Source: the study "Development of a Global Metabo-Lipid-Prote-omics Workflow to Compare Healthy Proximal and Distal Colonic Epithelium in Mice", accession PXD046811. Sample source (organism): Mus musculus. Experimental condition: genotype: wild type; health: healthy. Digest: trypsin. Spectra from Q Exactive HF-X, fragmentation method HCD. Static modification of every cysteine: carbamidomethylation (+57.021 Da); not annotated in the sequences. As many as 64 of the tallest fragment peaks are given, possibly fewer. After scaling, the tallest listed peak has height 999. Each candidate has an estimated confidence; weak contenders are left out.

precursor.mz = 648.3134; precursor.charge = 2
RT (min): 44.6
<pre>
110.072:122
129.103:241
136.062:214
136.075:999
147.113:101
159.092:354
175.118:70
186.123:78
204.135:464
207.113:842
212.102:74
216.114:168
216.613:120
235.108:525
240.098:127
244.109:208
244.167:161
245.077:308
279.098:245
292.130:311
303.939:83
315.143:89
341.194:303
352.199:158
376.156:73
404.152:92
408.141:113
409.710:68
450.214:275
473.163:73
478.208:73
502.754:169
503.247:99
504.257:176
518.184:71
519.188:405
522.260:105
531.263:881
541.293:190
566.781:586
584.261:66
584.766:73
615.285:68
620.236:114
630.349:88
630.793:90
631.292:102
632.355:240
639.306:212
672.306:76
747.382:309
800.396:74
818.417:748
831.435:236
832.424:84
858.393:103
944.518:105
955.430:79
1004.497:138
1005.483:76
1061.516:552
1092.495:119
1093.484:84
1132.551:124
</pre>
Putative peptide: YAGWADKYHGK, probability 0.99
PTMs: none | Theoretical neutral mass: 1294.6095 Da | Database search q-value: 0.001 | Protein: Aldehyde dehydrogenase, mitochondrial (Aldh2, P47738) | Precursor neutral mass: 1294.612 Da | Specificity: one end was not made by the enzyme
Fragment annotation: 147.113 (y1), 204.135 (y2), 341.194 (y3), 504.257 (y4), 632.355 (y5), 747.382 (y6), 818.417 (y7), 409.710 (y7^2), 1004.497 (y8), 502.754 (y8^2), 1061.516 (y9), 531.263 (y9^2), 1132.551 (y10), 566.781 (y10^2), 235.108 (b2), 292.130 (b3), 478.208 (b4), 955.430 (b8), 1092.495 (b9), 129.103 (y1-H2O), 186.123 (y2-H2O), 522.260 (y9-H2O^2), 207.113 (a2), 450.214 (a4), 639.306 (precursor-H2O^2), 216.114 (GW-CO internal), 244.109 (GW internal), 315.143 (AGW internal), 110.072 (imm. H), 136.075 (imm. Y), 159.092 (imm. W)